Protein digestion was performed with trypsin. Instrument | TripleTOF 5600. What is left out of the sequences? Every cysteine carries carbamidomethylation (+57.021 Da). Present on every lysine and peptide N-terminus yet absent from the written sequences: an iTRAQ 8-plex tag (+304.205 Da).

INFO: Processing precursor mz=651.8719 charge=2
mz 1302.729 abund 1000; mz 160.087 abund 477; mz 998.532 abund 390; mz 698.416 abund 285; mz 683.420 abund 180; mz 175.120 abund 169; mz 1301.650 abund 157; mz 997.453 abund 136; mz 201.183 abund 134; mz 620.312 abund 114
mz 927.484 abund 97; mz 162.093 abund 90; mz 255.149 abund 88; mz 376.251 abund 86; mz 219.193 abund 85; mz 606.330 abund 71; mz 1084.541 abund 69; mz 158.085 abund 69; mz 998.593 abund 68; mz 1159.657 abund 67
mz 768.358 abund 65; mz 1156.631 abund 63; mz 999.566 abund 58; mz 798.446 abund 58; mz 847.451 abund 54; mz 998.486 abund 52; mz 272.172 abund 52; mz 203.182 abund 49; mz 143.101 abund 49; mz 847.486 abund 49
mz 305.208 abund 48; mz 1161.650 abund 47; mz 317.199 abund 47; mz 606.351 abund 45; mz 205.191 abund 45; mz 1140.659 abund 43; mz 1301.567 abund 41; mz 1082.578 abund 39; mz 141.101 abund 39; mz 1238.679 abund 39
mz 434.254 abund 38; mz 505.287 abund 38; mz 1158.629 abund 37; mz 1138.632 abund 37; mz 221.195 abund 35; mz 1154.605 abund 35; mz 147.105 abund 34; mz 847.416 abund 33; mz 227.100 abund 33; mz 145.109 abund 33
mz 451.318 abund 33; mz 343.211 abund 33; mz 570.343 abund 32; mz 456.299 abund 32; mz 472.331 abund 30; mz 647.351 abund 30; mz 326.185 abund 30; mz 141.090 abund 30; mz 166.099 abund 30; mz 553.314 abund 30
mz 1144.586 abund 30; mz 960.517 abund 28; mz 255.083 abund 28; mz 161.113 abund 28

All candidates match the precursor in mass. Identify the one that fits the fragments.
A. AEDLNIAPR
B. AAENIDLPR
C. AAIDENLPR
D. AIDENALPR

Select A (AEDLNIAPR). Number of matched b and y ions: 13 for A, 4 for B, 4 for C and 7 for D.

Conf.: highly likely, 90%
Identified fragments:
- 175.120: y1
- 255.149: y2-NH3
- 272.172: y2
- 326.185: y3-NH3
- 343.211: y3
- 376.251: b1
- 456.299: y4
- 505.287: b2
- 553.314: y5-NH3
- 570.343: y5
- 620.312: b3
- 683.420: y6
- 798.446: y7
- 847.451: b5
- 927.484: y8
- 960.517: b6
- 1302.729: precursor